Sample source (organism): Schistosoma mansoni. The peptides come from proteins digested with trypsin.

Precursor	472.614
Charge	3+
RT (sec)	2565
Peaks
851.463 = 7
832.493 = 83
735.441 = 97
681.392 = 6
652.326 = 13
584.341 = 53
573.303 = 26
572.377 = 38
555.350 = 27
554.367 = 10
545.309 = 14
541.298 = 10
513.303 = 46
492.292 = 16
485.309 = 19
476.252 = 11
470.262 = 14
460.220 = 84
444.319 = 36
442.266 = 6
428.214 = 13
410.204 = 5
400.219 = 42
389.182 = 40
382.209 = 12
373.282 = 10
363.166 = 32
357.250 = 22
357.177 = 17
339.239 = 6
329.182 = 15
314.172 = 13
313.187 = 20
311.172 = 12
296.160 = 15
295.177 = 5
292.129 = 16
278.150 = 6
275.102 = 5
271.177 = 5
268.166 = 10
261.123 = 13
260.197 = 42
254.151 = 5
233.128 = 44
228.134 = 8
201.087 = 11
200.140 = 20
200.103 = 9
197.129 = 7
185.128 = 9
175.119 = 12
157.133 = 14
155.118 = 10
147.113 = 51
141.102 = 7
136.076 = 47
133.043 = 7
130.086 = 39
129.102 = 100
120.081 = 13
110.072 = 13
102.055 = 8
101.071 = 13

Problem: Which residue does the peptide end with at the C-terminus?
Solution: Lysine (K)

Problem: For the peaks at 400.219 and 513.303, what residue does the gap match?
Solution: The match is leucine or isoleucine (L/I): gap 113.084, residue mass 113.084.

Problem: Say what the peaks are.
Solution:
y1+: 147.113
y2+: 260.197
y3+: 373.282
y4+: 444.319
y5+: 572.377
y6+: 735.441
y7+: 832.493
b2+: 200.140
b3+: 329.182
b4+: 400.219
b5+: 513.303
b6+: 584.341
b7+: 681.392
y1-H2O+: 129.102
y1-NH3+: 130.086
y5-NH3+: 555.350
b3-H2O+: 311.172
b4-H2O+: 382.209
a5+: 485.309
int. AI-CO: 157.133
int. AI: 185.128
int. QA: 200.103
int. EA: 201.087
int. PY-CO: 233.128
int. PY: 261.123
int. YQ: 292.129
int. EAI-H2O: 296.160
int. QAI: 313.187
int. EAI: 314.172
int. YQA: 363.166
int. PYQ: 389.182
int. KEAI: 442.266
int. APYQ: 460.220
int. YQAI: 476.252
int. PYQAI: 573.303
Imm-Q: 101.071
Imm-E: 102.055
Imm-Y: 136.076

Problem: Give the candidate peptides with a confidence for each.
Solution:
1) AKEAIAPYQAILK	99%